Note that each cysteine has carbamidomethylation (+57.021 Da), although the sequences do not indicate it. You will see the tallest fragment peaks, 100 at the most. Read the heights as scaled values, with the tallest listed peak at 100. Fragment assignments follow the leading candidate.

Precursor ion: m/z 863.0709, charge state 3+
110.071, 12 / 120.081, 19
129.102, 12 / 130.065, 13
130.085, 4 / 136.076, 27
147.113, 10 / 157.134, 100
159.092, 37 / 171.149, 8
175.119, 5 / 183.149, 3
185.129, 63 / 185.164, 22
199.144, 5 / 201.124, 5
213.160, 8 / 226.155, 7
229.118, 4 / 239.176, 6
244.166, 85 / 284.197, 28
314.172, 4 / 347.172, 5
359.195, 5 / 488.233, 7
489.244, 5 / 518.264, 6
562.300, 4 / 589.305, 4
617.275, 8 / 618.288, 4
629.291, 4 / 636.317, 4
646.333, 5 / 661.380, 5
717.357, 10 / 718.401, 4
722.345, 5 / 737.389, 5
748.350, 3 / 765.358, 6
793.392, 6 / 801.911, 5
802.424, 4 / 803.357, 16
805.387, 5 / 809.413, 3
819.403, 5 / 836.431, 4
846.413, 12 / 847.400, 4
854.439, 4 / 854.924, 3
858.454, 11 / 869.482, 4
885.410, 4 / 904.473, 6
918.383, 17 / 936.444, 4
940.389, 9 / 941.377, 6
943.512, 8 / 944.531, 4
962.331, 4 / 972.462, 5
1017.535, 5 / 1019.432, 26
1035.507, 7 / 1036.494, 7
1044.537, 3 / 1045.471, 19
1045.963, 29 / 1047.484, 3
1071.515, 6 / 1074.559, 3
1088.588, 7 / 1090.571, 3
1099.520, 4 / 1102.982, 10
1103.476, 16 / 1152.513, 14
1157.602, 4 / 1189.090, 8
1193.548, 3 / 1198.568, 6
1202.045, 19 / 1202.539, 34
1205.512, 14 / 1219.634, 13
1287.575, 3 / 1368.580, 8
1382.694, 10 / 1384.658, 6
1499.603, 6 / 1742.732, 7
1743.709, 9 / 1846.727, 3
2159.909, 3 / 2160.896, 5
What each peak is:
y1: 147.113
y2: 244.166
y3: 359.195
y4: 488.233
y5: 617.275
y6: 803.357
y7: 918.383
y8: 1019.432
y9: 1205.512
y10: 1368.580
y11: 1499.603
y13: 1742.732
y14++: 940.389
y16++: 1045.471
y17++: 1102.982
y18++: 1152.513
y19++: 1202.045
b2: 185.129
b3: 284.197
b10: 1088.588
b11: 1219.634
b12: 1382.694
y1-H2O: 129.102
y1-NH3: 130.085
y2-H2O: 226.155
a2: 157.134
int VV-CO: 171.149
int IV-CO: 185.164
int VV: 199.144
int IV: 213.160
int VVD: 314.172
int PLHGWM: 722.345
Imm-H: 110.071
Imm-Y: 136.076
Imm-W: 159.092
y17++ isotope: 1103.476
y19++ isotope: 1202.539
Suggested sequence: AIVVDPLHGWMYWTDWEEDPK
Estimated confidence: high, 99%
PTMs: none
Chemical formula: C122H167N27O34S
Mass error: +0.7 ppm
Cleavages seen: 17 of 20
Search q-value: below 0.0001
Protein's organism: Scophthalmus maximus
Residues whose order the peaks leave open: A1-I2, P6-L7, G9-W10

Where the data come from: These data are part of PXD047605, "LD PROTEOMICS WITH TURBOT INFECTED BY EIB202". The biological material was derived from Scophthalmus maximus. The digesting enzyme was trypsin. Run on Q Exactive HF, fragmented with HCD.